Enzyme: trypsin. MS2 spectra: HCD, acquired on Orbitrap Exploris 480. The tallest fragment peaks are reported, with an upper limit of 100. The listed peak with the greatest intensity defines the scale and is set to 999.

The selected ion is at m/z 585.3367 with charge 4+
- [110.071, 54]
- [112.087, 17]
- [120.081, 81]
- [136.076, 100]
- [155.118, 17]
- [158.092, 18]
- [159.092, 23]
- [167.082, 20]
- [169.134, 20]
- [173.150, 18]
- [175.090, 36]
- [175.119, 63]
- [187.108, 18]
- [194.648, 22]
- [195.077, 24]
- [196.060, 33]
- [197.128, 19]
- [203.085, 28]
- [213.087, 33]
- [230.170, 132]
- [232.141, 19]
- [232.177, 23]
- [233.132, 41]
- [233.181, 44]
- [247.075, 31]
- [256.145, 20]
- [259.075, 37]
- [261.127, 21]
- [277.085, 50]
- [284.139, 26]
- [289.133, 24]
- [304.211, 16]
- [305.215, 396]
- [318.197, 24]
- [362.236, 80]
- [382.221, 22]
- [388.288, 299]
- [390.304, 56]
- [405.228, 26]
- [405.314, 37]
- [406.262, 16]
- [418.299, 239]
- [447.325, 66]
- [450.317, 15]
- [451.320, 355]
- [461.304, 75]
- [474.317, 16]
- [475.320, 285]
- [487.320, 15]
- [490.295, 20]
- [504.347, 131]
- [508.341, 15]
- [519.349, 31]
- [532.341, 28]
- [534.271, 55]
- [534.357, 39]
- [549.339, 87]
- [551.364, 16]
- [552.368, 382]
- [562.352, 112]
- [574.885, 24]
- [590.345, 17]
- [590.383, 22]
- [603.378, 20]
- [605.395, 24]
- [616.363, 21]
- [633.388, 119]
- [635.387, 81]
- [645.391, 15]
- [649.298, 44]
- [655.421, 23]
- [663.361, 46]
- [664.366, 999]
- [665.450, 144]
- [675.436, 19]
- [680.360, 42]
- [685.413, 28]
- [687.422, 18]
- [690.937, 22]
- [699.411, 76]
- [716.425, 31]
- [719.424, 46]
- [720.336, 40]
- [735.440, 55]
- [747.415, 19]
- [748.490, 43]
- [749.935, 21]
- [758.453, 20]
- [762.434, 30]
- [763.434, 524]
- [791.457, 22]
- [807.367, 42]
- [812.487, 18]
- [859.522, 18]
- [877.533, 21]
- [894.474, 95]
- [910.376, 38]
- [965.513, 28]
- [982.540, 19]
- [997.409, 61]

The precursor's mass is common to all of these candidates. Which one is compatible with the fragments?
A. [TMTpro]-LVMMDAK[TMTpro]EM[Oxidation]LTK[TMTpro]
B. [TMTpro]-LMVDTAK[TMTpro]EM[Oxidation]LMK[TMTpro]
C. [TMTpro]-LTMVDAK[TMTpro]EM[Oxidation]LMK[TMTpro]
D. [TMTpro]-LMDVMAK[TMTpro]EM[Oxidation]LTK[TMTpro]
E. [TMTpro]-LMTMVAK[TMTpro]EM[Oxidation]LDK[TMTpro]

D, that is, [TMTpro]-LMDVMAK[TMTpro]EM[Oxidation]LTK[TMTpro].

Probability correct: 99%
Fragment matches: int MA-CO = 175.090; int MA = 203.085; int M[Oxidation]L-CO = 233.132; int MD = 247.075; int EM[Oxidation]-H2O = 259.075; int M[Oxidation]L = 261.127; int EM[Oxidation] = 277.085; cleaved tag = 305.215; a1 = 390.304; b1 = 418.299; y1 = 451.320; int AK[TMTpro] = 504.347; y2-H2O = 534.357; b2 = 549.339; y2 = 552.368; int K[TMTpro]E = 562.352; int AK[TMTpro]E = 633.388; int MAK[TMTpro] = 635.387; y6-CH4SO 2+ = 655.421; b3 = 664.366; y3 = 665.450; y6 2+ = 687.422; b7 2+ = 699.411; a4 = 735.440; y4-CH4SO = 748.490; b4 = 763.434; y4 = 812.487; y5-CH4SO = 877.533; b5 = 894.474; b6 = 965.513